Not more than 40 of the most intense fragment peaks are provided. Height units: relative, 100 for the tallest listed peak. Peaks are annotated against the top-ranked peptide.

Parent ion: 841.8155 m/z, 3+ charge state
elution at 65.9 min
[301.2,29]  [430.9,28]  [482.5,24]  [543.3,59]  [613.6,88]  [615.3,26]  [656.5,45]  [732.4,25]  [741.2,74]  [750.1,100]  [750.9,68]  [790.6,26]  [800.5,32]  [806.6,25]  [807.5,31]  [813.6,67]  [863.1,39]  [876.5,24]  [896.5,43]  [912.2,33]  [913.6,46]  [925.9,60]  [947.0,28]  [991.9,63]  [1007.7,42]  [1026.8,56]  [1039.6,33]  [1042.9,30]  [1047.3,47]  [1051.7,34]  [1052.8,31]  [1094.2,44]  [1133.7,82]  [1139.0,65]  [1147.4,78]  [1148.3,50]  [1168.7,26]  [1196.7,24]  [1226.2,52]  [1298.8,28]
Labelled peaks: 543.3 y5+; 656.5 y6+; 913.6 y8+; 750.1 y14++; 806.6 y15++; 863.1 y16++; 1298.8 b13+; 947.0 y18-H2O++; 482.5 b5-H2O+; 1007.7 b10-H2O+; 613.6 b6+ or y11++
Candidate: VLVSTIDAILGTDPSQQEIVALLK
Assignment confidence: highly likely, 90%
Modifications: none | Chemical formula: C113H195N27O37 | Calculated mass: 2522.4207 Da | Mass error: +1.6 ppm | Share of listed intensity explained: 29% | Bond coverage: 7 of 23 | Protein match: Aspartic proteinase (ACA1_173660, L8HJ51) | Residues: 370-393 | Neutral mass: 2522.425 Da

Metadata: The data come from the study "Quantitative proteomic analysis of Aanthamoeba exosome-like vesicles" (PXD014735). The origin of the sample is Acanthamoeba castellanii. The study characterises extracellular vesicles released by the free-living amoeba Acanthamoeba castellanii and tests their effects on host cells. Vesicles purified from culture supernatant were profiled by label-free LC-MS/MS proteomics in a single run. EVs isolated from cell-free PYG culture medium by centrifugation and exosome isolation reagent; 10 µg protein reduced, alkylated, trypsin digested in solution, desalted; nanoLC-LTQ-Orbitrap, CID, label-free. Sample details: strain: ATCC 30010; material: extracellular vesicles from culture supernatant; medium: PYG medium (proteose peptone yeast extract glucose); extract: exosome-like vesicle protein, trypsin digest, desalted. Protease used: trypsin. Run on LTQ Orbitrap, fragmented with CID. The fragment scans are low resolution (about ±0.5 m/z).